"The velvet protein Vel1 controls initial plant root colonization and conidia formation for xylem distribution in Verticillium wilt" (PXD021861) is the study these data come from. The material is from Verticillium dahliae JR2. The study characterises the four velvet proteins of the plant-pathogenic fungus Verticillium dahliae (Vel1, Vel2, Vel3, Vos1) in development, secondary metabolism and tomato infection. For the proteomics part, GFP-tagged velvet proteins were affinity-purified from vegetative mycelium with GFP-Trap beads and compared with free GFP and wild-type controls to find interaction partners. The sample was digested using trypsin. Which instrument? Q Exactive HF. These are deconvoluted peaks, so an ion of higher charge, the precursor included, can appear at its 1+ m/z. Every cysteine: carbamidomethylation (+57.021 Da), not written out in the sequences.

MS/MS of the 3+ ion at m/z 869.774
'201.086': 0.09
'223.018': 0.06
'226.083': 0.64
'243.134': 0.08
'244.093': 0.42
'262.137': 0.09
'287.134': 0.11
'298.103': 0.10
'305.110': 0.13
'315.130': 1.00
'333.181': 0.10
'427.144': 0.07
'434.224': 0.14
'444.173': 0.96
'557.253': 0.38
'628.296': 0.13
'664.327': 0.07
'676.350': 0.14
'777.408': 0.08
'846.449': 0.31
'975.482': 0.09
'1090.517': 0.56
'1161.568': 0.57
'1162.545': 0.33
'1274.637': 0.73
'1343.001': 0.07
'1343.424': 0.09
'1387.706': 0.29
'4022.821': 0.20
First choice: (ac)-SNAELASSYAALILADEGIEITADK - confident
Chemical formula: C113H183N27O43
Backbone bonds with an ion: 15 of 24
Source protein: Large ribosomal subunit protein P1 (BJF96_g2626, A0A2J8FS10)
Protein's organism: Verticillium dahliae
Observed mass: 2606.300 Da
Residues the ladder does not order: S1-N2, S7-L12, G18-I19, E20-I21, D24-K25
Explained peaks: 201.086 internal AE; 226.083 b2-18; 243.134 internal EL; 244.093 b2; 262.137 y2; 287.134 a3; 298.103 b3-17; 315.130 b3; 333.181 y3; 427.144 b4-17; 434.224 y4; 444.173 b4; 557.253 b5; 628.296 b6; 676.350 y6; 846.449 y8; 975.482 y9; 1090.517 y10; 1161.568 y11; 1274.637 y12; 1387.706 y13